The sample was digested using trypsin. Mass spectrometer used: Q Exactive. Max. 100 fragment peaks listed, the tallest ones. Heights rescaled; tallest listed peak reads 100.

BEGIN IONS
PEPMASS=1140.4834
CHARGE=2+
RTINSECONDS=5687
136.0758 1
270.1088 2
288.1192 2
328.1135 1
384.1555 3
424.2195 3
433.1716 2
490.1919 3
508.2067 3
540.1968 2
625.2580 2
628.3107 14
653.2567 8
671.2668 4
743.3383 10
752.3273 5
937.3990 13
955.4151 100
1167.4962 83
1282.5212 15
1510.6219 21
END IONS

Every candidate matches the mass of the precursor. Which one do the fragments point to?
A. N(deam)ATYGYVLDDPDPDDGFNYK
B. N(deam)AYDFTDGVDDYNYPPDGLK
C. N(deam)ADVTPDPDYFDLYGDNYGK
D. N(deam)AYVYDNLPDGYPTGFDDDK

Answer: A

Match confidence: 0.98
Peak identities: y8 955.4151 | y10 1167.4962 | y13 1510.6219 | y11 1282.5212 | y5 628.3107 | y8-H2O 937.3990 | y6 743.3383 | b6-H2O 653.2567 | b7-H2O 752.3273 | b6 671.2668 | b5 508.2067 | b5-H2O 490.1919 | y3 424.2195 | internal YGY 384.1555 | b4-H2O 433.1716 | b3-H2O 270.1088 | internal PDPDD 540.1968 | b3 288.1192 | imm. Y 136.0758 | internal DDP 328.1135